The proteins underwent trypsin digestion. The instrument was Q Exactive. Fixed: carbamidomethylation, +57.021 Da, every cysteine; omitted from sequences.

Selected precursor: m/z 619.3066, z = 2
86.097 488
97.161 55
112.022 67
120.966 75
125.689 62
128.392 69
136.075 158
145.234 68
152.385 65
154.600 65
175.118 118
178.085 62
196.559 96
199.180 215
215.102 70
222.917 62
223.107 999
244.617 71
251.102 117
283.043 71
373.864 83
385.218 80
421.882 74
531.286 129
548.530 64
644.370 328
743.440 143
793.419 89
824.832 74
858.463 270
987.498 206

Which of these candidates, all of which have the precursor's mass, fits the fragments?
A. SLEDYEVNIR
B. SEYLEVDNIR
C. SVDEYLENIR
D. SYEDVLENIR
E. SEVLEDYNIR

Candidate D, SYEDVLENIR. The counts of b and y ions that match are 2 for A, 2 for B, 3 for C, 7 for D and 1 for E.

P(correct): 0.99
Interpreted peaks: immonium L/I = 86.097, immonium Y = 136.075, y_1 = 175.118, int(DV) = 215.102, a_2 = 223.107, b_2 = 251.102, y_3-NH3 = 385.218, y_4 = 531.286, y_5 = 644.370, y_6 = 743.440, y_7 = 858.463, y_8 = 987.498